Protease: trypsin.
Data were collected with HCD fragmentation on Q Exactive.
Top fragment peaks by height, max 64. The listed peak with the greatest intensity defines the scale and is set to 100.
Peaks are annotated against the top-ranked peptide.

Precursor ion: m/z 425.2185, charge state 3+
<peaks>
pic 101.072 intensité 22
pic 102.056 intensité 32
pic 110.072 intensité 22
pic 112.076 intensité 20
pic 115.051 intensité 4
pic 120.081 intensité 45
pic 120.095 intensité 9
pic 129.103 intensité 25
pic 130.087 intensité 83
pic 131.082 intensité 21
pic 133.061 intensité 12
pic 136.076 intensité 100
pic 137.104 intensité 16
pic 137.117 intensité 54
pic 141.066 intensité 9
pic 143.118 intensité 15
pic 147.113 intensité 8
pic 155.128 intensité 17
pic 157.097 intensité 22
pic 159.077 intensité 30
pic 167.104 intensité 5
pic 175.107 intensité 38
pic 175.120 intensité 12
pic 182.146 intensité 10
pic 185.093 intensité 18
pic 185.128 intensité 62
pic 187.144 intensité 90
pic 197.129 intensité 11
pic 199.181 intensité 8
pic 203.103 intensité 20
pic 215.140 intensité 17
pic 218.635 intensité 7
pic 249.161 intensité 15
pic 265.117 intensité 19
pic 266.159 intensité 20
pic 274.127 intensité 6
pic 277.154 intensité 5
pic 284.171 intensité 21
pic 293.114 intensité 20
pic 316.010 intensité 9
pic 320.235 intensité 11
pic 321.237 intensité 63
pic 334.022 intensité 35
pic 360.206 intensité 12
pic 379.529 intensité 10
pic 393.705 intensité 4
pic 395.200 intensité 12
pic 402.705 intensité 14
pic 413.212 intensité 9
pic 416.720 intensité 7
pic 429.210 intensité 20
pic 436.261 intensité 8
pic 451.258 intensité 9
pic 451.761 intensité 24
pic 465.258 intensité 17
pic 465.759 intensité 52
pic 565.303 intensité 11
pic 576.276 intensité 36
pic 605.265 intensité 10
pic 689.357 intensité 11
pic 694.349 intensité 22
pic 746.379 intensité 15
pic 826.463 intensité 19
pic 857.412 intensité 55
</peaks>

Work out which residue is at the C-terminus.
R (arginine).

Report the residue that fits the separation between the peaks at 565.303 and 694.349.
Here the gap is 129.046, a match for glutamate (E) with its residue mass of 129.043.

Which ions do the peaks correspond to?
185.128  y(1)
321.237  y(2)
436.261  y(3)
218.635  y(3)^2
565.303  y(4)
694.349  y(5)
857.412  y(6)
429.210  y(6)^2
203.103  b(2)
185.093  b(2)-H2O
175.107  a(2)
102.056  imm(E)
136.076  imm(Y)

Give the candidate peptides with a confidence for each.
TTTIYEEDK(+8)R(+10) - 99%